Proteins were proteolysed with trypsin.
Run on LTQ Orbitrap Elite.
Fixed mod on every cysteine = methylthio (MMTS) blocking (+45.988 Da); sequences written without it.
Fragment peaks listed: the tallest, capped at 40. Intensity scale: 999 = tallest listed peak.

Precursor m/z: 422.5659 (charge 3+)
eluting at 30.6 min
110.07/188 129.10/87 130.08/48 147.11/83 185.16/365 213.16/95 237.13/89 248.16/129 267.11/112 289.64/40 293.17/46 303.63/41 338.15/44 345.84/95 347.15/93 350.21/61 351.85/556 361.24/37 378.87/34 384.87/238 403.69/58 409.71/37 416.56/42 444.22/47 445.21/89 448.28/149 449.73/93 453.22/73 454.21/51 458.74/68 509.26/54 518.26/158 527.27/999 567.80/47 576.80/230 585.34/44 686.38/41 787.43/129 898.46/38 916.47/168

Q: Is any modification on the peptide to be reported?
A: No modification to report.

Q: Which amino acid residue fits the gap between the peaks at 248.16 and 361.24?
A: That is a gap of 113.08, so it matches leucine or isoleucine (L/I) (residue mass 113.08).

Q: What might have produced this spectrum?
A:
  IVHETTHSLTK	99%

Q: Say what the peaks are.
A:
* 110.07 = imm. H
* 129.10 = y1-H2O
* 130.08 = y1-NH3
* 147.11 = y1
* 185.16 = a2
* 213.16 = b2
* 237.13 = int. VH
* 248.16 = y2
* 267.11 = int. HE
* 293.17 = y5++
* 351.85 = y9+++
* 361.24 = y3
* 384.87 = y10+++
* 409.71 = b7++
* 416.56 = p-H2O+++
* 444.22 = b8-H2O++
* 448.28 = y4
* 449.73 = y8-H2O++
* 453.22 = b8++
* 458.74 = y8++
* 518.26 = y9-H2O++
* 527.27 = y9++
* 567.80 = y10-H2O++
* 576.80 = y10++
* 585.34 = y5
* 686.38 = y6
* 787.43 = y7
* 898.46 = y8-H2O
* 916.47 = y8